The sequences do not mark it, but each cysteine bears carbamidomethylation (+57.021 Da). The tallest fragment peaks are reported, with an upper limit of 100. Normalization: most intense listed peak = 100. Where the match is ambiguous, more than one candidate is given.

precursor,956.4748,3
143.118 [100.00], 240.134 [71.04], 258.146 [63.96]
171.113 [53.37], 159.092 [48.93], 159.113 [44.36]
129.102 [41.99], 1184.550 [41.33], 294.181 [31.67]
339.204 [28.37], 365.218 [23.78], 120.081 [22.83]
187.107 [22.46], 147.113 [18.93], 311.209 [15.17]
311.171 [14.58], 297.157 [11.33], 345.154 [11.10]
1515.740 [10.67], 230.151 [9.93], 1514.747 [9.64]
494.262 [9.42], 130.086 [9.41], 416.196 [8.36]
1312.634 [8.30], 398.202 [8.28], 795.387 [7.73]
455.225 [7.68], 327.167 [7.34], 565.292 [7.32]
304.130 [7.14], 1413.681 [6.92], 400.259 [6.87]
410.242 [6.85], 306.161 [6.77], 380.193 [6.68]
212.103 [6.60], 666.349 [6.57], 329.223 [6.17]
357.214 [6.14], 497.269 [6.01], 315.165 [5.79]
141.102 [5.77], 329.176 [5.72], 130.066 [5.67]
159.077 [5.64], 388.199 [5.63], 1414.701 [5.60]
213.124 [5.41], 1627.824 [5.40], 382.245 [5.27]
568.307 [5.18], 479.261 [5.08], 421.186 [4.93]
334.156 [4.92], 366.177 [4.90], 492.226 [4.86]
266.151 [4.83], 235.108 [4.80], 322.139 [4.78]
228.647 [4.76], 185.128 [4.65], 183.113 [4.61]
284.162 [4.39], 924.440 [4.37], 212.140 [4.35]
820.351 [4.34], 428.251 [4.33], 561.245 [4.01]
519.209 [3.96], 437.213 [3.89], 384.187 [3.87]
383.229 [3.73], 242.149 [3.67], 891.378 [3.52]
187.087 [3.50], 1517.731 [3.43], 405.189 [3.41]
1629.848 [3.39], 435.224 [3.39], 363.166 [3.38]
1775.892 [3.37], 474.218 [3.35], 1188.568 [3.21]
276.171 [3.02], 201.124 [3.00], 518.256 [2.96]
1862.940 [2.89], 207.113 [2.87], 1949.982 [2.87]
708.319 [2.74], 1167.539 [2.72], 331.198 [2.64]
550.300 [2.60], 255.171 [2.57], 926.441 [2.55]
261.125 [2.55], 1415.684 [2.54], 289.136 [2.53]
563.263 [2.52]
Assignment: GLSVASAWFSSFLTTKPYEETAEAFK - very strong
Modified residues: none; Molecular formula: C134H195N29O41; Theoretical neutral mass: 2866.4065 Da; Neutral mass: 2866.403 Da; Order taken from the database: G1-L2, S6-F12, P17-Y18, T21-A22
What each peak is: 147.11 = y1, 294.18 = y2, 365.22 = y3, 183.11 = y3++, 494.26 = y4, 666.35 = y6, 795.39 = y7, 398.20 = y7++, 924.44 = y8, 1184.55 = y10, 1312.63 = y11, 1413.68 = y12, 1514.75 = y13, 1627.82 = y14, 171.11 = b2, 258.15 = b3, 357.21 = b4, 428.25 = b5, 129.10 = y1-H2O, 130.09 = y1-NH3, 276.17 = y2-H2O, 240.13 = b3-H2O, 339.20 = b4-H2O, 410.24 = b5-H2O, 497.27 = b6-H2O, 568.31 = b7-H2O, 143.12 = a2, 230.15 = a3, 400.26 = a5, 159.08 = internal-AS, 159.11 = internal-SV-CO, 187.11 = internal-SV, 201.12 = internal-LS, 207.11 = internal-FS-CO, 235.11 = internal-FS, 261.13 = internal-PY, 304.13 = internal-FSS-H2O, 306.16 = internal-WF-CO, 322.14 = internal-FSS, 331.20 = internal-TTK, 334.16 = internal-WF, 345.15 = internal-SAW, 416.20 = internal-ASAW, 421.19 = internal-WFS, 435.22 = internal-SSFL, 492.23 = internal-SAWF, 519.21 = internal-PYEE, 120.08 = immonium F, 159.09 = immonium W, 1515.74 = y13 isotope

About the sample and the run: Digested with trypsin. The measurements used Q Exactive HF as the mass spectrometer and HCD for fragmentation.